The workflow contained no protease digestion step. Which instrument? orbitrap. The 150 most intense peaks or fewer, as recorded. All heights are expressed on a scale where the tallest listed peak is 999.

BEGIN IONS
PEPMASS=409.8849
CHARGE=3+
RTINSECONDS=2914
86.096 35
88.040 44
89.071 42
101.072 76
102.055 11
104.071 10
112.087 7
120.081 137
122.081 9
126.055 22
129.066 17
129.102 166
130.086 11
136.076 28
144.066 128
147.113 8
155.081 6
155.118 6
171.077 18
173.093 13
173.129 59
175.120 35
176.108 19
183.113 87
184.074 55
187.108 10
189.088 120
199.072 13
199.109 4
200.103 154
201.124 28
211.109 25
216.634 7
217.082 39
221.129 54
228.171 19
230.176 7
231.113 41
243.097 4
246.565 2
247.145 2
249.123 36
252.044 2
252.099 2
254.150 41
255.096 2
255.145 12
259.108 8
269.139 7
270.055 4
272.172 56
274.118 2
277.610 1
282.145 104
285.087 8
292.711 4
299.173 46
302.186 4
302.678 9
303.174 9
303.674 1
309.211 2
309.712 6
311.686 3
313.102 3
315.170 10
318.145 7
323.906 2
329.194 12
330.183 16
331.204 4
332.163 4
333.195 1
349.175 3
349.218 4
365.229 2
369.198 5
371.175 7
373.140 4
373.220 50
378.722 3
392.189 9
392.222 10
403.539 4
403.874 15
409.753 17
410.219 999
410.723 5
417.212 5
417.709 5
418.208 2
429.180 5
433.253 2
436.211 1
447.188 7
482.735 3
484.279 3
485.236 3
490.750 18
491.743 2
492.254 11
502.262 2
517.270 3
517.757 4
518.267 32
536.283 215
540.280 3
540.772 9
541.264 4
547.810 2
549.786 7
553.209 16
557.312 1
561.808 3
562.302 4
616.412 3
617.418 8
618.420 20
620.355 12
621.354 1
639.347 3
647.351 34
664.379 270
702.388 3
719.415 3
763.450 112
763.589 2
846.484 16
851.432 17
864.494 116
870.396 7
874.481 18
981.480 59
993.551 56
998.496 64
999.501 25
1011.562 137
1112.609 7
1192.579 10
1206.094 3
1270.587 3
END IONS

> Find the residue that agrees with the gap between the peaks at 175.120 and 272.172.
The difference is 97.052, which corresponds to proline (P), residue mass 97.053.

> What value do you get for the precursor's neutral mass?
With 1.00728 as the proton mass, (m/z − 1.00728) × 3 = 1226.633 Da.

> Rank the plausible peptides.
DTFTVKYTPR (prob. 99%)

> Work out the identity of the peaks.
y5 664.379, y4 536.283, immonium F 120.081, y8 1011.562, a2 189.088, y7 864.494, y6 763.450, internal TV-H2O 183.113, internal TV-CO 173.129, y2 272.172, y8-H2O 993.551, internal TF-CO 221.129, y3 373.220, a1 88.040, internal TF-H2O 231.113, b2 217.082, internal TF 249.123, y1 175.120, y5-NH3 647.351, y4-H2O 518.267, immonium Y 136.076, internal TV 201.124, internal VK 228.171, y7-H2O 846.484, b2-H2O 199.072, y2-NH3 255.145, immonium R-NH3 112.087, b4-H2O 447.188, y9 1112.609, internal TP 199.109